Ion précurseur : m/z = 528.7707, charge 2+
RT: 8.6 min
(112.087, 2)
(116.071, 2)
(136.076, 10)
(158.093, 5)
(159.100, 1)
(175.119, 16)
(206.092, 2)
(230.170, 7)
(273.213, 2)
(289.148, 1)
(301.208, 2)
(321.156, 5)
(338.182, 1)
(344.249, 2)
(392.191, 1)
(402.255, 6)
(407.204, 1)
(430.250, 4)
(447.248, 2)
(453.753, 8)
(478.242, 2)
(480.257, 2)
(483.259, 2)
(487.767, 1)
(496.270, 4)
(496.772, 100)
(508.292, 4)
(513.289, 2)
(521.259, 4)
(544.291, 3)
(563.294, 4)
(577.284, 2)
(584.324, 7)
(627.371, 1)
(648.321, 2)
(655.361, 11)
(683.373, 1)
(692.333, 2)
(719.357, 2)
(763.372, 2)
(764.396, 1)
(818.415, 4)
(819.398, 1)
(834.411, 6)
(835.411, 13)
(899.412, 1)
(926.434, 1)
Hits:
#1 (+229.16)-AEM(+15.99)AAYR	very strong, 99%
PTMs: a TMT 6/10/11-plex tag on the N-terminus and oxidation on M3
Error: -0.4 ppm
Cleavages seen: 6 of 6
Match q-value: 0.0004
Protein match: Isoleucine--tRNA ligase, cytoplasmic (IARS, A0A8V1AAK5)
Peaks accounted for: 175.12 y1; 338.18 y2; 480.26 y4; 301.21 b1; 430.25 b2; 577.28 b3; 648.32 b4; 719.36 b5; 158.09 y1-NH3; 321.16 y2-NH3; 392.19 y3-NH3; 563.29 y5-CH4SO; 692.33 y6-CH4SO; 513.29 b3-CH4SO; 584.32 b4-CH4SO; 655.36 b5-CH4SO; 273.21 a1; 402.26 a2; 496.77 parent-CH4SO²⁺; 112.09 imm R-NH3; 136.08 imm Y; 230.17 tag ion

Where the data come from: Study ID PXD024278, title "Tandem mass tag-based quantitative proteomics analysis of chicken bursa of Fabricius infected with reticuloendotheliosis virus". Biological source: Gallus gallus. The sample: strain: specific-pathogen-free chicken; material: bursa of Fabricius; fraction: 5. The enzyme used for digestion was trypsin. Which instrument and fragmentation? Q Exactive Plus and HCD.